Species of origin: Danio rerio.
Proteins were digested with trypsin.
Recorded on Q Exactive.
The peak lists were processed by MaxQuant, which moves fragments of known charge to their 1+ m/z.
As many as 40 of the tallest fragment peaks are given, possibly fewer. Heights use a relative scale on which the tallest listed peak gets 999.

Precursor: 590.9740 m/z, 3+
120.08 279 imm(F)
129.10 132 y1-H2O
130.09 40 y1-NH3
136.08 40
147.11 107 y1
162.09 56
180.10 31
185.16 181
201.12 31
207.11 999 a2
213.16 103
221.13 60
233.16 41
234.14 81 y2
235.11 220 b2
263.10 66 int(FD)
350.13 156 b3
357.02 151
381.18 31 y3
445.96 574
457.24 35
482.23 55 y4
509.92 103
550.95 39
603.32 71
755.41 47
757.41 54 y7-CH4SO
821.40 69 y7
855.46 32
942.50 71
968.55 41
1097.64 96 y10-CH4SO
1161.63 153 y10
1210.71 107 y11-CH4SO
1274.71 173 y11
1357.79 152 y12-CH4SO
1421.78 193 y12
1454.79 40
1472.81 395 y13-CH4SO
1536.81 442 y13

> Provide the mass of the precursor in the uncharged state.
It comes to 1769.900 Da, via (m/z − 1.00728) × 3.

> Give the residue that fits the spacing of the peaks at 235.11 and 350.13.
Observed 115.02, residue mass 115.03, matched to aspartate (D).

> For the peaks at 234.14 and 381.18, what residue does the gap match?
The residue matching the gap of 147.04 is methionine (M) with oxidation, residue mass 147.04.

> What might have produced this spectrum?
SFDFIARIPEITM(ox)SK
Reliability: 0.99

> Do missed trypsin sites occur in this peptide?
It contains 1, located after R7.

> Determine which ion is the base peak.
The m/z 207.11 peak is a2, meaning the first 2 residues (SF), charge 1+, minus CO.